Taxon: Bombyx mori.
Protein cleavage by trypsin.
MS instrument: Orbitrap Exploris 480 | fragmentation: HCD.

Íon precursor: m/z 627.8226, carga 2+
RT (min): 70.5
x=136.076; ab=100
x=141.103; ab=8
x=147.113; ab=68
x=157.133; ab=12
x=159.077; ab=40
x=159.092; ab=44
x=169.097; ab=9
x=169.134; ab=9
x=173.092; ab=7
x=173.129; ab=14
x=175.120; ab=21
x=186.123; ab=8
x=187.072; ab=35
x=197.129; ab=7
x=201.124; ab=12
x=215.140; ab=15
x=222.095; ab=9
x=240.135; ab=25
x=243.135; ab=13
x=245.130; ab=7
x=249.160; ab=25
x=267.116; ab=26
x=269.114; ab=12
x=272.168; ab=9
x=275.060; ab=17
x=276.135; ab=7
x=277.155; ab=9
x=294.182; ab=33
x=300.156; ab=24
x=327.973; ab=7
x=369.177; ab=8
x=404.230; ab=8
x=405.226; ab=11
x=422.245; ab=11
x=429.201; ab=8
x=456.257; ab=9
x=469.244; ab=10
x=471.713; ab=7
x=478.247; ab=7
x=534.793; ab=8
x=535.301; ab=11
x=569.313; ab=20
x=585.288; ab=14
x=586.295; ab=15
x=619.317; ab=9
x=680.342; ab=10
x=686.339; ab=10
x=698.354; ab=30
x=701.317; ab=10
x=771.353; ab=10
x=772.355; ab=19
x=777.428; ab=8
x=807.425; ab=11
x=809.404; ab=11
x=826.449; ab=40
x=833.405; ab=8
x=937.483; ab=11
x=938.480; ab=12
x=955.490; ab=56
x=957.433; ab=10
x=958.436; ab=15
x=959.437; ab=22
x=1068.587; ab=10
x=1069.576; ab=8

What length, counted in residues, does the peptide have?
10 residues in total.

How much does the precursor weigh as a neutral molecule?
1253.631 Da, which is the difference m/z − 1.00728 multiplied by 2.

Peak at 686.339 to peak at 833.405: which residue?
Delta = 147.066; match: phenylalanine (F) (residue mass 147.068).

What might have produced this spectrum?
DAIEKEFQFK
ID confidence: very strong
Also possible: none found

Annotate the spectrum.
y1 147.113; y2 294.182; y3 422.245; y4 569.313; y5 698.354; y6 826.449; y7 955.490; y7++ 478.247; y8 1068.587; y8++ 534.793; b2 187.072; b3 300.156; b4 429.201; b6 686.339; b7 833.405; y2-NH3 277.155; y3-H2O 404.230; y5-H2O 680.342; y7-H2O 937.483; y7-H2O++ 469.244; a2 159.077; precursor-NH3++ 619.317; internal IE-CO 215.140; internal IE 243.135; internal FQ 276.135; y7-H2O 13C 938.480

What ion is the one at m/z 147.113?
The ion y1 gives the peak at m/z 147.113; it corresponds to the last residue (K), charge 1+.

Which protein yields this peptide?
4a-hydroxytetrahydrobiopterin dehydratase (A0A8R1WIG5), residues 87 to 96 (not unique: other genes encoding it, 1).